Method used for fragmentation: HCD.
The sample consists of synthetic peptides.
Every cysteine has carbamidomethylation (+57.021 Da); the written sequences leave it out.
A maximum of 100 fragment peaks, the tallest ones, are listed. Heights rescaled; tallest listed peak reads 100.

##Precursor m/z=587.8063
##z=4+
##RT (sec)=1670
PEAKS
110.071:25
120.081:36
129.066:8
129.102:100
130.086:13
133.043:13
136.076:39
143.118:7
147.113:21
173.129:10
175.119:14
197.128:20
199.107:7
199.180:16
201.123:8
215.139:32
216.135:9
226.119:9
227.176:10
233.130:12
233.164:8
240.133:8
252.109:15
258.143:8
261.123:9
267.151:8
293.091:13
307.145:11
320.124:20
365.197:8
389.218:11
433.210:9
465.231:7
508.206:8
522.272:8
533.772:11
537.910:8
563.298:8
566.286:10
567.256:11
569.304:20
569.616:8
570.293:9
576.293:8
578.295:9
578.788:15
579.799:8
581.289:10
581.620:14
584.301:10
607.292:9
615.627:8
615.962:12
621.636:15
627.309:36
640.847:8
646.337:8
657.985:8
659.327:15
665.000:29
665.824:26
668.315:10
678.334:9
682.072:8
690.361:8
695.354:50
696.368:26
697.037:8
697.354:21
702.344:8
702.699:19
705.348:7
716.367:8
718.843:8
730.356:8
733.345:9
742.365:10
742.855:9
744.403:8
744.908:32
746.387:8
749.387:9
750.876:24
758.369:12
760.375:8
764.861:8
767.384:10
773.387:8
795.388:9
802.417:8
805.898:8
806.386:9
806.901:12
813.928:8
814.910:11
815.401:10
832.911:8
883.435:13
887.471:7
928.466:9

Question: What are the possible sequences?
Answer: ELLINHQGIYTNEKPYKCK
P(correct): 0.99

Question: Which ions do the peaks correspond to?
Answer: y1 147.113; y2 307.145; y5 695.354; y8++ 533.772; y9++ 584.301; y10++ 665.824; y12++ 750.876; y13++ 814.910; y14++ 883.435; y15+++ 627.309; y16+++ 665.000; y17+++ 702.699; y1-H2O 129.102; y1-NH3 130.086; y5-NH3 678.334; y12-NH3++ 742.365; y13-H2O++ 805.898; y13-NH3++ 806.386; b8-H2O 887.471; b12-NH3++ 690.361; a2 215.139; internal-KPY 389.218; internal-YTNE 508.206; Imm-H 110.071; Imm-C(cam) 133.043; Imm-Y 136.076

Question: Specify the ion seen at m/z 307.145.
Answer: The signal at m/z 307.145 corresponds to y2, namely the last 2 residues (CK), charge 1+.